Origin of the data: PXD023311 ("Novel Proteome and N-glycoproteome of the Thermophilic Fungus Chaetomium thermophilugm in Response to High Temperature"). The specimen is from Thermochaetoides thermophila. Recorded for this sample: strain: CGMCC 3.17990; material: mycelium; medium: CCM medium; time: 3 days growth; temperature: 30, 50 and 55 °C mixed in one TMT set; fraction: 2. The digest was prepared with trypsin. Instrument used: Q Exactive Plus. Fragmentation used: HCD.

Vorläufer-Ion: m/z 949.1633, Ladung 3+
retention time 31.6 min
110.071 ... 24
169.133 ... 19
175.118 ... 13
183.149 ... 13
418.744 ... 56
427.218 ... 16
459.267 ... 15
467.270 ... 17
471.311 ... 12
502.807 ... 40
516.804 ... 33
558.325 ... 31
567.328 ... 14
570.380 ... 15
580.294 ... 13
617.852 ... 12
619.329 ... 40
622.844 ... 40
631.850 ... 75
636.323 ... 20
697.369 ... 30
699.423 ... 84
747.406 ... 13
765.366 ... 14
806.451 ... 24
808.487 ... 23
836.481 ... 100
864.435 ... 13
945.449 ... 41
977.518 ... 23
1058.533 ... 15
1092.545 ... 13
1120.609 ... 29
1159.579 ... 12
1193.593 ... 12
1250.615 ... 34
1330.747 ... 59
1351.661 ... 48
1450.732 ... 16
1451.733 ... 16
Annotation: 175.12: y1+, 459.27: y4+, 619.33: b3+, 806.45: y7+, 945.45: b7+, 1058.53: b8+, 1120.61: y10+, 1159.58: b9+, 1330.75: y12+
Rank 1: (+229.16)-EPYPGGDLTLDGAPISQVTFVGQVR, fairly high
PTMs: a TMT 6/10/11-plex tag on the N-terminus
Error: -6.3 ppm
Matched intensity: 22%
Backbone bonds with an ion: 9 of 24
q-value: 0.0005
From protein: Uncharacterized protein (CTHT_0033440, G0S5S4)
Location: 53-77
Organism: Chaetomium thermophilum
Residues whose order the peaks leave open: E1-Y3, P4-D7, L10-A13, P14-I15, S16-V18, T19-V21, G22-V24
Likely interfering peptide: (+229.16)-LQVEHPVTEMVTGTDLVEWQFR (3+), giving 471.31: b2+, 570.38: b3+, 636.32: y4+, 699.42: b4+, 765.37: y5+, 836.48: b5+, 864.44: y6+, 977.52: y7+, 1092.55: y8+, 1193.59: y9+, 1250.62: y10+, 1351.66: y11+, 1450.73: y12+